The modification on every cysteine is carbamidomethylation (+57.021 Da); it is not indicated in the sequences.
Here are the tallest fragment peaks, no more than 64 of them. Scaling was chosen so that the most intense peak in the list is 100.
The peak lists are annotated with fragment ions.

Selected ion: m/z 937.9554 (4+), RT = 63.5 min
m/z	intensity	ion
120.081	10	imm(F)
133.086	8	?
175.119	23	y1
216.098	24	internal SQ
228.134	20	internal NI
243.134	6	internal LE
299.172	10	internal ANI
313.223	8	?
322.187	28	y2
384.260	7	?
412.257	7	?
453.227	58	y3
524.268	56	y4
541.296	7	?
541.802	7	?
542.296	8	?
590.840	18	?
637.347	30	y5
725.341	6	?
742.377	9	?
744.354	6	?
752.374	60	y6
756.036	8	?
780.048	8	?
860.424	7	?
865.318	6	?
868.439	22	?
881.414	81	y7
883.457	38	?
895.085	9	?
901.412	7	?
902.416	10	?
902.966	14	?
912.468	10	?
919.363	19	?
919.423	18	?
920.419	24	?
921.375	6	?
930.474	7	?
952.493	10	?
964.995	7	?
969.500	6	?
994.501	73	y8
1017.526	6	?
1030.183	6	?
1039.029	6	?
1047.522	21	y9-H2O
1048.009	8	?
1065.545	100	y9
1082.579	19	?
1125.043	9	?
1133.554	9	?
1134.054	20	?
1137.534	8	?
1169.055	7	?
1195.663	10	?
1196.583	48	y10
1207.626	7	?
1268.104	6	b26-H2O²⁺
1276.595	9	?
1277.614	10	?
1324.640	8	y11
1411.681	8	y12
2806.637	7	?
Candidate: GAISQANINLIGSHCGVSTGEDGVSQMALEDLAMFR
ID confidence: 90%
Formula: C156H254N46O55S3
Calculated mass: 3747.7655 Da
Bond coverage: 12 of 35
Protein: Transketolase-like protein 2 (TKTL2, Q9H0I9)
Measured neutral mass: 3747.792 Da

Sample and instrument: Origin (species): Homo sapiens. Fragmented by HCD.